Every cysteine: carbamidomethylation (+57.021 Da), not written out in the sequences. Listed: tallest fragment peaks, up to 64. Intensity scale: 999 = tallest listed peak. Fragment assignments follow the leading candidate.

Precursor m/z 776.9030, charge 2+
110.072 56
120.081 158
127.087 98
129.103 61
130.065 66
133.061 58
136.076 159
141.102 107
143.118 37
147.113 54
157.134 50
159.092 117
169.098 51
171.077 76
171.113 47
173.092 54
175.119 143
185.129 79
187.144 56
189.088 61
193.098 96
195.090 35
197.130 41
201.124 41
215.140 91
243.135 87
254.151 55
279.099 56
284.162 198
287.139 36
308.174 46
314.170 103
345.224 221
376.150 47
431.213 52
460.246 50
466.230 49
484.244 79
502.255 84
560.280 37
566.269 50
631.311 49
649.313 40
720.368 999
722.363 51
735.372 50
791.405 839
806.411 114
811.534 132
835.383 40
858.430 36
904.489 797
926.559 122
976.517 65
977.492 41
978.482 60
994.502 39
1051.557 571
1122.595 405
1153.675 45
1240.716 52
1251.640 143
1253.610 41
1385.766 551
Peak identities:
120.08: imm. F
136.08: imm. Y
141.10: AP-CO internal
143.12: LG-CO internal
157.13: LA-CO internal
169.10: AP internal
171.08: b2-H2O
171.11: LG internal
175.12: y1
185.13: LA internal
187.14: TL-CO internal
189.09: b2
197.13: TL-H2O internal
215.14: TL internal
243.14: LE internal
279.10: YD internal
284.16: b3-H2O
314.17: LEA internal
345.22: y3
376.15: PYD internal
431.21: b4
460.25: y4
484.24: b5-H2O
502.26: b5
631.31: b6-H2O
649.31: b6
720.37: y6
791.41: y7
904.49: y8
1051.56: y9
1122.60: y10
1251.64: y11
Proposed sequence: STLEAFLAPYDLGR, 99%
Modifications: none
Formula: C71H109N17O22
Bonds covered: 10 of 13
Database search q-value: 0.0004
Order not fixed by the main ion series: S1-T2, P9-Y10, L12-G13

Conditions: Sample organism: Pseudomonas aeruginosa BWHPSA046. Experimental condition: strain: PAO1; material: total cell lysate; extract: streptavidin enrichment of desthiobiotin-clicked proteins. The peptides result from digestion with trypsin. The mass spectrometer was Q Exactive Plus. Fragment m/z values are singly charged equivalents where a charge could be assigned, and as recorded otherwise.